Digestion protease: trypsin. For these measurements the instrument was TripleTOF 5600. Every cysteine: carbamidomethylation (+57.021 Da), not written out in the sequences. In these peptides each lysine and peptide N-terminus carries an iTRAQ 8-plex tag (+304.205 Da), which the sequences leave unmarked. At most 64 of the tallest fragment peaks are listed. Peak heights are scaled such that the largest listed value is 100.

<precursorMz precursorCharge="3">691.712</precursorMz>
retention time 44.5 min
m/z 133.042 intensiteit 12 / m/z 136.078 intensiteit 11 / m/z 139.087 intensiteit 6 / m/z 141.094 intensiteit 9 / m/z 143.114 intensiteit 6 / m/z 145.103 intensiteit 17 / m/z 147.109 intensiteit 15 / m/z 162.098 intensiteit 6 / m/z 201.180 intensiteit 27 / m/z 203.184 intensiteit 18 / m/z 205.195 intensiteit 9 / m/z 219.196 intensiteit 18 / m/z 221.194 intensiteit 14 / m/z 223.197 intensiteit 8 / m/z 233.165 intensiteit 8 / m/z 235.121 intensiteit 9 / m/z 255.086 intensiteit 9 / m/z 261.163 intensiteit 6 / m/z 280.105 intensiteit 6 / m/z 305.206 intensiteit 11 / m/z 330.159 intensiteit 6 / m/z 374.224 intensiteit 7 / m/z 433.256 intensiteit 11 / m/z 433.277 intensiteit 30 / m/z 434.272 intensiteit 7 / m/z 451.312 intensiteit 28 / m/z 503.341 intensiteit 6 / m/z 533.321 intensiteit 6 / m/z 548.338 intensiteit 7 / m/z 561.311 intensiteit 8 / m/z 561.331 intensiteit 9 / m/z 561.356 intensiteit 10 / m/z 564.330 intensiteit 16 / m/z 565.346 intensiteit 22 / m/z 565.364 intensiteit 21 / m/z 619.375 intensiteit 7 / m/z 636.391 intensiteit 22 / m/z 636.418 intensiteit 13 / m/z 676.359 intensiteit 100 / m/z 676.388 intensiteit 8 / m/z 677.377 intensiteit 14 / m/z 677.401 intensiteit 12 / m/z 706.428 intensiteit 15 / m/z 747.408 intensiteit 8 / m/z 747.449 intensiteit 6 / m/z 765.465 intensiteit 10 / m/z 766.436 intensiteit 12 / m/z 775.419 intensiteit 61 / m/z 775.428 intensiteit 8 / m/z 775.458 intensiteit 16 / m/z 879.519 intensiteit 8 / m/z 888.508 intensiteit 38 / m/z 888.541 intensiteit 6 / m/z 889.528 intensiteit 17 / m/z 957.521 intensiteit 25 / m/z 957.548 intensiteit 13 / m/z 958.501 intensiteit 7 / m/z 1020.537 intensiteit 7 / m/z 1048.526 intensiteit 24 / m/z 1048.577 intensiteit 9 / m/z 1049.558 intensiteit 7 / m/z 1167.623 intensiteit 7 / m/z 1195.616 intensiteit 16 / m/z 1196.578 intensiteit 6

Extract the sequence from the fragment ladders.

The precursor at m/z 691.712 with charge 3+ has a neutral mass of 2072.114 Da.

y ladder, starting at 19.018 for water plus a proton, read from the C-terminus:
y1 451.312: +432.294 = K(+304.21)
y2 565.364: +114.052 = N
y3 636.391: +71.027 = A
Beyond the last y ion, up to the whole peptide (MH+): 1436.73 = residues not identified by this step

b ions in order from the N-terminus, measured from a proton (1.007):
b1 433.277: +432.270 = Q with the terminal +304.21
b2 561.331: +128.054 = Q
b3 676.359: +115.028 = D
b4 775.428: +99.069 = V
b5 888.508: +113.080 = L/I
b6 1048.526: +160.018 = C(+57.02)

Between the cleavages of b 1048.526 and y 636.391, by the precursor mass: 389.21 = residues not identified by this step

From these steps alone: QQDVLC[389.21 Da]ANK. I and L are not distinguished.

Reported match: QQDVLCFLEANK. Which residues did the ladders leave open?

- FLE: calculated 389.195, observed 389.21
Whole peptide: calculated 2072.119 Da, measured 2072.114.

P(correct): 99%
Annotation: 133.042 [imm. C(cam)], 374.224 [y4-18^2+], 433.277 [b1], 451.312 [y1], 548.338 [y2-17], 561.331 [b2], 565.364 [y2], 619.375 [y3-17], 636.391 [y3], 676.359 [b3], 775.428 [b4], 888.508 [b5], 1048.526 [b6], 1167.623 [y7-18], 1195.616 [b7]